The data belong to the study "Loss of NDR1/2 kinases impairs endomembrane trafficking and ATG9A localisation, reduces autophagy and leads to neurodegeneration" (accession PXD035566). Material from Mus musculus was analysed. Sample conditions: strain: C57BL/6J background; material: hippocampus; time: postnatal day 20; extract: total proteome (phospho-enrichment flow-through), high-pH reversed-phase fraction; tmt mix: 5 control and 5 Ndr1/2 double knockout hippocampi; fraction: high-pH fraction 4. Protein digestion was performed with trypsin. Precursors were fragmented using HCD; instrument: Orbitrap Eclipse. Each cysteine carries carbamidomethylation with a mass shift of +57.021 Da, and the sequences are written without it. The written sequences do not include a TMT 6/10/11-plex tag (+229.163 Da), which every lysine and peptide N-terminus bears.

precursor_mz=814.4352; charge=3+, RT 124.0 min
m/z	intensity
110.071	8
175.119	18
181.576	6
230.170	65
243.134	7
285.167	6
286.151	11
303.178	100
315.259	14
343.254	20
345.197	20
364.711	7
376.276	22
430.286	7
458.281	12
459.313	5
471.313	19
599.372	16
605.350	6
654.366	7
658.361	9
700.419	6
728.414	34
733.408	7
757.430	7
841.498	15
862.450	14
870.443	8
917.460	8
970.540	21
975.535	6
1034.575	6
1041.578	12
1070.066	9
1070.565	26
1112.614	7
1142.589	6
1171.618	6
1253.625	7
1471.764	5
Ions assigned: 175.119 (y1); 303.178 (y2); 1471.764 (y13); 343.254 (b1); 471.313 (b2); 599.372 (b3); 728.414 (b4); 841.498 (b5); 970.540 (b6); 1041.578 (b7); 1112.614 (b8); 1070.066 (b17²⁺); 285.167 (y2-H2O); 286.151 (y2-NH3); 870.443 (y7-NH3); 1070.565 (y9-NH3); 315.259 (a1); 700.419 (a4); 243.134 (internal EL); 230.170 (intact tag)
Suggested sequence: LQQELEAANQSLAELRDQR, 99%
Modified residues: only the fixed ones
Calculated mass: 2440.2873 Da
Precursor mass error: -1.4 ppm
Backbone bonds with an ion: 10 of 18
Protein match: GRIP1-associated protein 1 (Gripap1, Q8VD04)